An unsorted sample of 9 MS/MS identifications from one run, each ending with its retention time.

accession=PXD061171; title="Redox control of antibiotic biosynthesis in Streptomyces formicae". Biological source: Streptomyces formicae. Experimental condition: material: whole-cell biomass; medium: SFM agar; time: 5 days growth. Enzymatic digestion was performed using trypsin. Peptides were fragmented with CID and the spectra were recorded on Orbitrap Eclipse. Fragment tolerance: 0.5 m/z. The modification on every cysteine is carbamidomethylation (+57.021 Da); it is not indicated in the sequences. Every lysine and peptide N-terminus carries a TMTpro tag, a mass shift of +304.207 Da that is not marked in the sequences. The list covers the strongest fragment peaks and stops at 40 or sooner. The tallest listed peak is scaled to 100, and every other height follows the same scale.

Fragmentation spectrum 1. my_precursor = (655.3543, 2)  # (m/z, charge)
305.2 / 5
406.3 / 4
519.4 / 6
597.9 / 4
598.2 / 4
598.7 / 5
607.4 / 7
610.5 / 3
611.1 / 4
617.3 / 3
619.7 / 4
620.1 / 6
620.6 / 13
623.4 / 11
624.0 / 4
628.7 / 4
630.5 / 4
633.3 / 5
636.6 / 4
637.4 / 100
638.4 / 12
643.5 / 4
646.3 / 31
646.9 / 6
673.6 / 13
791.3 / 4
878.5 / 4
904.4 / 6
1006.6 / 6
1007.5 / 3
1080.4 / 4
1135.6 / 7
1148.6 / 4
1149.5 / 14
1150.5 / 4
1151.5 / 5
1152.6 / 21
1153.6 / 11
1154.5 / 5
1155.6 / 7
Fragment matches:
791.3  y7
904.4  y8 +I
406.3  b1 +T
519.4  b2 +I
878.5  b6
1006.6  b7 +Q
1135.6  b8 +E
646.3  parent-H2O^2
1007.5  b7 iso1
Sequences that fit:
  TISNSAQER: confident, 99%
Elution time: 34.2 minutes

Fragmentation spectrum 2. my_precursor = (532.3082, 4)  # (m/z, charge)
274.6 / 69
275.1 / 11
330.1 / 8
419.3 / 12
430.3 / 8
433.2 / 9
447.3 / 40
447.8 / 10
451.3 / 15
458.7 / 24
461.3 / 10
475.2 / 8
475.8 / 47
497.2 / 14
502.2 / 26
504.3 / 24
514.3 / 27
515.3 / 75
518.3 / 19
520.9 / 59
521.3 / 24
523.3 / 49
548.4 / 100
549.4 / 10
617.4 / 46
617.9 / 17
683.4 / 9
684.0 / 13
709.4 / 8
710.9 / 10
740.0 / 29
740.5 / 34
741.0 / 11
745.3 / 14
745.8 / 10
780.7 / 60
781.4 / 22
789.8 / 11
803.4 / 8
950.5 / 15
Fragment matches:
451.3  y1 +K
548.4  y2 +P
274.6  y2^2
475.2  y7^2
617.4  y10^2 +GLN
950.5  b6
710.9  b11^2
789.8  b13^2 +SA
433.2  y1-H2O
523.3  b7-H2O^2 or y8-H2O^2
549.4  y2 iso1
Sequences that fit:
  FLTNIGLNADGSAPK: confident, 99%
Elution time: 85.3 minutes

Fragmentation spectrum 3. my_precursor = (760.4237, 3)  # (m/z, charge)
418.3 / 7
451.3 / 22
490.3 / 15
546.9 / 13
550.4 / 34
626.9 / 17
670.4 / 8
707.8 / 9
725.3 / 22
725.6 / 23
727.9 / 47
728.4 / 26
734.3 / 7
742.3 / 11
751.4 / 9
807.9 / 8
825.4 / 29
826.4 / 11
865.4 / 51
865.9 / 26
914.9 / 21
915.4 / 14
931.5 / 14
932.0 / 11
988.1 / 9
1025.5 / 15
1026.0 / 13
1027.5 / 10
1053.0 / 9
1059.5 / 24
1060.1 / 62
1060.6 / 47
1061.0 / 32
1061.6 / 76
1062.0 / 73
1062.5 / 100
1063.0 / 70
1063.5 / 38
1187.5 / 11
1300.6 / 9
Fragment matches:
451.3  y1 +K
550.4  y2 +V
825.4  y4 +CD
1027.5  y6 +SD
1187.5  y7 +C
1300.6  y8 +L
931.5  y10^2 +KE
418.3  b1 +I
490.3  b3^2 +KE
546.9  b4^2 +L
626.9  b5^2 +C
670.4  b6^2 +S
727.9  b7^2 +D
807.9  b8^2 +C
865.4  b9^2 +D
914.9  b10^2 +V
826.4  y4 iso1
Sequences that fit:
  IKELCSDCDVK: confident, 99%
Elution time: 62.7 minutes

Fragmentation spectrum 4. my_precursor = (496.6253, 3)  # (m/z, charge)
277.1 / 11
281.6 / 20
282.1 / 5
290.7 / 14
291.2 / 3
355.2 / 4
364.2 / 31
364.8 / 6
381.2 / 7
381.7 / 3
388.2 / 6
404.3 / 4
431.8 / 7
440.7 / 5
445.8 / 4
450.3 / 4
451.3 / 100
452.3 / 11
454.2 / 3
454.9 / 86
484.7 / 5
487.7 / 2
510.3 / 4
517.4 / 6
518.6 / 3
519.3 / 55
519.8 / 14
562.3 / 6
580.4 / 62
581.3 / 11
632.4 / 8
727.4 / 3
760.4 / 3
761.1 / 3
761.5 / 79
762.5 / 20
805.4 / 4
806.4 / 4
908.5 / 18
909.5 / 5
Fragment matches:
451.3  y1 +K
580.4  y2 +E
290.7  y2^2
727.4  y3 +F
364.2  y3^2
404.3  b1 +V
517.4  b2 +L
632.4  b3 +D
761.5  b4 +E
381.2  b4^2
908.5  b5 +F
454.9  b5^2
519.3  b6^2 +E
562.3  y2-H2O
445.8  b5-H2O^2
510.3  b6-H2O^2
452.3  y1 iso1
581.3  y2 iso1
762.5  b4 iso1
909.5  b5 iso1
Sequences that fit:
  VLDEFEK: confident, 99%
Elution time: 78.1 minutes

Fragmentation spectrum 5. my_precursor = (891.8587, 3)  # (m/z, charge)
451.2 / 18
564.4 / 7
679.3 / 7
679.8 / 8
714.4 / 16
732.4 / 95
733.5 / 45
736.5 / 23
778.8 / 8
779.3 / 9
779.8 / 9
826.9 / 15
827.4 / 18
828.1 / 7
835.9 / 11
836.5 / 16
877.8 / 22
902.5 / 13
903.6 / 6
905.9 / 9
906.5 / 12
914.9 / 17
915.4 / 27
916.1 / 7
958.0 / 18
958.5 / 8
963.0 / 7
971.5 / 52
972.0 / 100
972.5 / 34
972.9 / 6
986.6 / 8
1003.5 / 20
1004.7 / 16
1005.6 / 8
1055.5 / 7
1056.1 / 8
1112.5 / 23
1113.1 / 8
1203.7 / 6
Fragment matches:
451.2  y1 +K
564.4  y2 +L
732.4  y4 +PA
902.5  y6 +GL
1003.5  y7 +T
1203.7  y9 +SI
679.8  b11^2
779.8  b13^2 +LS
915.4  b16^2 +ITG
972.0  b17^2 +L
1112.5  b20^2 +PAL
835.9  b14^2 or y14^2
733.5  y4 iso1
Sequences that fit:
  AVAYHGTPQGALSITGLPALK: confident, 99%
Elution time: 82.8 minutes

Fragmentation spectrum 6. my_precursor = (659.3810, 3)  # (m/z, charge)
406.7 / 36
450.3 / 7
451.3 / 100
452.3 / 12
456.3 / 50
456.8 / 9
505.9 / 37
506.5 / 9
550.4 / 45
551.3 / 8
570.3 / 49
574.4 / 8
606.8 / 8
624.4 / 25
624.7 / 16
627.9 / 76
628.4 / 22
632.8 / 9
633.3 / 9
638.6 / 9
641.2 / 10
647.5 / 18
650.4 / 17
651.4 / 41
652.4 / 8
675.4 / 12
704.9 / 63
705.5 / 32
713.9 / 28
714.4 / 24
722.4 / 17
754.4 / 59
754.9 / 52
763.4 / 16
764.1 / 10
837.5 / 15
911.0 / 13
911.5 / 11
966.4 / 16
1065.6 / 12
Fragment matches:
451.3  y1 +K
550.4  y2 +V
651.4  y3 +T
722.4  y4 +A
837.5  y5 +D
966.4  y6 +E
1065.6  y7 +V
675.4  b4
406.7  b5^2 +H
911.5  b6 +V
456.3  b6^2
505.9  b7^2 +V
570.3  b8^2 +E
627.9  b9^2 +D
713.9  b11^2 +AT
704.9  b11-H2O^2
754.4  b12-H2O^2
452.3  y1 iso1
551.3  y2 iso1
652.4  y3 iso1
Sequences that fit:
  ELGAHVVEDATVK: confident, 99%
Elution time: 63.0 minutes

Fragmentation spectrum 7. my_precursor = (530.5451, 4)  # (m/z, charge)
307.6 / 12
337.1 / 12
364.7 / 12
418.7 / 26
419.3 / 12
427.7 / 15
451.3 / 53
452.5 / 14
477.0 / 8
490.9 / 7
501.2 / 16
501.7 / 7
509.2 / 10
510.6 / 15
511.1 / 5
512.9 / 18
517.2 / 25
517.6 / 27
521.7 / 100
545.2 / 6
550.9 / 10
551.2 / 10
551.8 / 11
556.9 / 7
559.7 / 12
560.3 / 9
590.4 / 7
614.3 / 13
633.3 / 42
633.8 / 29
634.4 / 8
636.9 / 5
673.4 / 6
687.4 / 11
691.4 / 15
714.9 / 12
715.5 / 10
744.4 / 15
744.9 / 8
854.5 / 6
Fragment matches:
451.3  y1 +K
614.3  y2 +Y
307.6  y2^2
364.7  y3^2 +N
509.2  y6^2 +STT
559.7  y7^2 +T
633.3  y8^2 +F
714.9  y9^2 +Y
590.4  b3 +ALT
691.4  b4 +T
854.5  b5 +Y
501.2  b6^2 +F
551.8  b7^2 +T
673.4  b4-H2O
636.9  b9-H2O^2
687.4  b10-H2O^2
744.4  b11-H2O^2
452.5  y1 iso1
Sequences that fit:
  ALTTYFTSTTNYK: confident, 99%
Elution time: 80.3 minutes

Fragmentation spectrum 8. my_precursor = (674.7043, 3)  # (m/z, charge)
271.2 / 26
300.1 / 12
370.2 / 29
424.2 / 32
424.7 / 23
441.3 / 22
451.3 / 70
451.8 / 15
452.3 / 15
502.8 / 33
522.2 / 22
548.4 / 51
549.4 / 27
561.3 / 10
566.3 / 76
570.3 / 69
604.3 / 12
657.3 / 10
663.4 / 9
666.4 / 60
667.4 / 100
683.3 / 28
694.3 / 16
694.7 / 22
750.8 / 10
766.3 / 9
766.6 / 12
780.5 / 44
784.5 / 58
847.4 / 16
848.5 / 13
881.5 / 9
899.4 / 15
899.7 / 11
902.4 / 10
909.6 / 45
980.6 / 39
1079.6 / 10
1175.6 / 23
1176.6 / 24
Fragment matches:
451.3  y1 +K
548.4  y2 +P
663.4  y3 +D
847.4  y5 +PS
424.2  y5^2
561.3  y8^2 +TGD
604.3  b3 +AVE
902.4  b6 +AQV
451.8  b6^2
1175.6  b9 +TGD
Sequences that fit:
  AVEAQVTGDPSDPK: confident, 99%
Elution time: 53.3 minutes

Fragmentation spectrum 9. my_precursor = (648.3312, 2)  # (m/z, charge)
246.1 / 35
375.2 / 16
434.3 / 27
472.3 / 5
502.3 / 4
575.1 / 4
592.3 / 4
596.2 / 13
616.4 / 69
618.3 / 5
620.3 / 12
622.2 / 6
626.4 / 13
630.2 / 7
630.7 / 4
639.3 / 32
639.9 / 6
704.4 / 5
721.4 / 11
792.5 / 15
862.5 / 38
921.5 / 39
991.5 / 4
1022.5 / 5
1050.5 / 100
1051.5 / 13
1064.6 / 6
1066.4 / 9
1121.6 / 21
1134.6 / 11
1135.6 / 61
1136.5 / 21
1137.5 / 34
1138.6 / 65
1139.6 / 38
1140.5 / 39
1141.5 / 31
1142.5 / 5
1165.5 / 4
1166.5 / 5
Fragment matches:
246.1  y2 +AR
375.2  y3 +E
862.5  y7
434.3  b1 +E
620.3  b2 +W
721.4  b3 +T
792.5  b4 +A
921.5  b5 +E
1050.5  b6 +E
1121.6  b7 +A
704.4  b3-NH3
592.3  a2
1022.5  a6
639.3  parent-H2O^2
1051.5  b6 iso1
Sequences that fit:
  EWTAEEAR: confident, 99%
Elution time: 49.0 minutes